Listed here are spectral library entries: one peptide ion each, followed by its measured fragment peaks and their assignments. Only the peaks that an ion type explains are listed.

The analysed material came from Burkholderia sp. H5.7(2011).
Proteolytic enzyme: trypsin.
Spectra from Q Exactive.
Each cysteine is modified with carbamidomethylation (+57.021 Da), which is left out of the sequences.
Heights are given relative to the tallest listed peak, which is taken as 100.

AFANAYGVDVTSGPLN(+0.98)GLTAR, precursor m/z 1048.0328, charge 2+
175.119 ... 10% "y1"
186.087 ... 17% "int AN"
191.118 ... 16% "a2"
219.113 ... 21% "b2"
257.124 ... 17% "int ANA"
290.149 ... 7% "b3"
347.206 ... 6% "y3"
404.194 ... 20% "b4"
435.189 ... 6% "int YGVD"
458.202 ... 20% "b5-17"
475.230 ... 38% "b5"
517.311 ... 100% "y5"
621.264 ... 16% "b6-17"
632.341 ... 29% "y6"
678.295 ... 5% "b7-17"
777.353 ... 6% "b8-17"
842.470 ... 18% "y8"
899.500 ... 37% "y9"
986.524 ... 35% "y10"
1087.568 ... 49% "y11"
1186.643 ... 19% "y12"
1301.664 ... 40% "y13"
1457.761 ... 41% "y15"
Conf.: almost certain